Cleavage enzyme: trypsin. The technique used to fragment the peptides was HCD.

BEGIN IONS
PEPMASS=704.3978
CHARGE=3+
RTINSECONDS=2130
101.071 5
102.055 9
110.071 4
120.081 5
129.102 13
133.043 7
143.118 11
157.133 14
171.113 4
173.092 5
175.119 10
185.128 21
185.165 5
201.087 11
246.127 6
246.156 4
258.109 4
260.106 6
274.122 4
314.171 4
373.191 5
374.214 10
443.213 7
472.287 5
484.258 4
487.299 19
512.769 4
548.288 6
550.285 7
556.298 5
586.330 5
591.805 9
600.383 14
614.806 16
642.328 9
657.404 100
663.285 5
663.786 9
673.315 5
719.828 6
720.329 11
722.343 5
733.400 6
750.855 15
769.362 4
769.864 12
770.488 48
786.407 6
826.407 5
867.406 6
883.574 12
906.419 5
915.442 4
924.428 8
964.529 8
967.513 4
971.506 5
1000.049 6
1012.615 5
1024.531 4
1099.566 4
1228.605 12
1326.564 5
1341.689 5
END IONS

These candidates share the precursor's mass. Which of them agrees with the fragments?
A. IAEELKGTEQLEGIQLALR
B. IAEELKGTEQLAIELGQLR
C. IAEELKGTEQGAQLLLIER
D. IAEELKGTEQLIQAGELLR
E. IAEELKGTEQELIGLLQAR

Candidate E: IAEELKGTEQELIGLLQAR.

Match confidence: confident
Ion assignments: 101.071 immonium Q; 102.055 immonium E; 143.118 internal IG-CO; 157.133 a2; 171.113 internal IG; 173.092 internal AE-CO; 175.119 y1; 185.128 b2; 201.087 internal AE; 246.156 y2; 258.109 internal EQ; 314.171 b3; 374.214 y3; 443.213 b4; 487.299 y4; 550.285 b10++; 556.298 b5; 600.383 y5; 614.806 b11++; 657.404 y6; 770.488 y7; 883.574 y8; 971.506 b9; 1012.615 y9; 1099.566 b10; 1228.605 b11; 1341.689 b12